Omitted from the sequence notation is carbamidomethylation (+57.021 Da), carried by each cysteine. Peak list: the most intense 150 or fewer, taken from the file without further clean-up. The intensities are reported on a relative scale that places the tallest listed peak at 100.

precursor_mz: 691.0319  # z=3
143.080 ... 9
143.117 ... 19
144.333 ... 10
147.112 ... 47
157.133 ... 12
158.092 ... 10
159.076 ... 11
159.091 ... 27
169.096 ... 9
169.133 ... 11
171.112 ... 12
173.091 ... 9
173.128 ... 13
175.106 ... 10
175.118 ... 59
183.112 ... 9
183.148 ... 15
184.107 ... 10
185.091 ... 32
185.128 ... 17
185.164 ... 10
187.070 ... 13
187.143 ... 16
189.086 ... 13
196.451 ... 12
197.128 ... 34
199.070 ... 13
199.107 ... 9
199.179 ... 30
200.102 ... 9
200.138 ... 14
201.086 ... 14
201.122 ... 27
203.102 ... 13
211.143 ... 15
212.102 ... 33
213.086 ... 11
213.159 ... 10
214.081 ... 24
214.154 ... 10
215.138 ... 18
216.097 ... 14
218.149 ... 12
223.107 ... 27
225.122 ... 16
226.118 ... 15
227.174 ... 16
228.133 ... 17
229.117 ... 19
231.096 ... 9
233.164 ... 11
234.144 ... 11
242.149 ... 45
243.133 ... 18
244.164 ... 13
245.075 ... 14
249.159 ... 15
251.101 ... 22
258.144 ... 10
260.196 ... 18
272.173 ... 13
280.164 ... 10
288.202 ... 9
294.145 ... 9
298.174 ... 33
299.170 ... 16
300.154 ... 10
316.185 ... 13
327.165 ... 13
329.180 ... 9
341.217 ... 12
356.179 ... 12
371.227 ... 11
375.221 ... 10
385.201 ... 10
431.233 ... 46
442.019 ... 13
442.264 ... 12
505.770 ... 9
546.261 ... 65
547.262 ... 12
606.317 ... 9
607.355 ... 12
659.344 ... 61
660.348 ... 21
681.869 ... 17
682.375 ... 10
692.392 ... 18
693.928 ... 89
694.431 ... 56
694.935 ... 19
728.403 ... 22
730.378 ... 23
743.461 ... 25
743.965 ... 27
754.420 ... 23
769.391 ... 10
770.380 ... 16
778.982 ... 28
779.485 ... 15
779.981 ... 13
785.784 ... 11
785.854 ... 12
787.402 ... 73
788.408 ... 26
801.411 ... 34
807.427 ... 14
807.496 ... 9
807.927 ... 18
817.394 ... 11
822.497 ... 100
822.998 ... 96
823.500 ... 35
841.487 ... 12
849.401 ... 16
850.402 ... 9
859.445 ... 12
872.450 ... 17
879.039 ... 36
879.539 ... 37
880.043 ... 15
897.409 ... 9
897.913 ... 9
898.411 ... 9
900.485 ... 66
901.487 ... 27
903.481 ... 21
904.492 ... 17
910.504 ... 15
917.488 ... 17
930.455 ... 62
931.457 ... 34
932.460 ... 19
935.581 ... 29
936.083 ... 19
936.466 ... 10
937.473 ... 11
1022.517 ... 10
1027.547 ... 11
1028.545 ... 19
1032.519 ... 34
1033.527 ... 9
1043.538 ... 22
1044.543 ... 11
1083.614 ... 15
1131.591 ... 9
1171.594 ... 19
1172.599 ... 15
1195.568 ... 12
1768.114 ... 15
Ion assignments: y1-NH3 158.092, y1 175.118, internal DLA 300.154, b3 371.227, y7-H2O 2+ 385.201, y4 431.233, y9-H2O 2+ 505.770, y5 546.261, y5 13C 547.262, y6 659.344, y6 13C 660.348, b6 730.378, y7-H2O 769.391, y7-NH3 770.380, y7 787.402, y7 13C 788.408, b7 801.411, y8 900.485, y8 13C 901.487, b8 930.455, b8 13C 931.457, b8 13C2 932.460, y9 1028.545, b9 1043.538, b9 13C 1044.543, b10 1171.594, b10 13C 1172.599
What it could be:
#1 KLEMDLAELQLQIDAANR, 0.99
Modified residues: none
Elemental formula: C88H151N25O30S
Monoisotopic mass: 2070.0779 Da
Share of listed intensity explained: 26%
Backbone bonds with an ion: 11 of 17
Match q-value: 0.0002
Taxon: Sparus aurata

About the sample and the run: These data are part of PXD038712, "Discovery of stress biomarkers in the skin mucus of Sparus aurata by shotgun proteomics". organism=Sparus aurata. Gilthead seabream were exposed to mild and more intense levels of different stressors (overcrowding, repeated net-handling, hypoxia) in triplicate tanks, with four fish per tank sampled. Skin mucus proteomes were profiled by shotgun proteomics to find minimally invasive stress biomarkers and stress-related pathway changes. Experimental condition: material: skin mucus; treatment: repeated net-handling. The proteins had been digested by trypsin. Data acquired on Q Exactive.